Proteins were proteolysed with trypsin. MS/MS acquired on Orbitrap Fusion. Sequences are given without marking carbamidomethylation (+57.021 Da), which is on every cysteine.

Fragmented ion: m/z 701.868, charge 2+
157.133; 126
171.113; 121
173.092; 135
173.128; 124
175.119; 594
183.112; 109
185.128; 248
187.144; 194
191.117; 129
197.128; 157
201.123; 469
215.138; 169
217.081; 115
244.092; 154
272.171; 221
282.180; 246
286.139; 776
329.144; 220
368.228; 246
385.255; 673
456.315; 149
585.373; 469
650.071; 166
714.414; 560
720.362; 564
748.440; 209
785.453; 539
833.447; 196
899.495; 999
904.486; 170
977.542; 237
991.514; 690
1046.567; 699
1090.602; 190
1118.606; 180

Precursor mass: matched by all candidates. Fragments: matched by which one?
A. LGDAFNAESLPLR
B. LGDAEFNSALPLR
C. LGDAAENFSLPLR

A, peptide LGDAFNAESLPLR. Totals of matched b and y ions: 9 for A, 5 for B and 6 for C.

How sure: high, 99%
Annotation:
| m/z | ion |
|---|---|
| 171.113 | b2 |
| 175.119 | y1 |
| 217.081 | internal-ES |
| 244.092 | internal-GDA |
| 286.139 | b3 |
| 368.228 | y3-NH3 |
| 385.255 | y3 |
| 585.373 | y5 |
| 714.414 | y6 |
| 785.453 | y7 |
| 899.495 | y8 |
| 1046.567 | y9 |
Apparently also in the isolation window: LSVLSAITSTQQR [z=2] - b2 201.123, y6 720.362, y7 833.447, y8 904.486, y9 991.514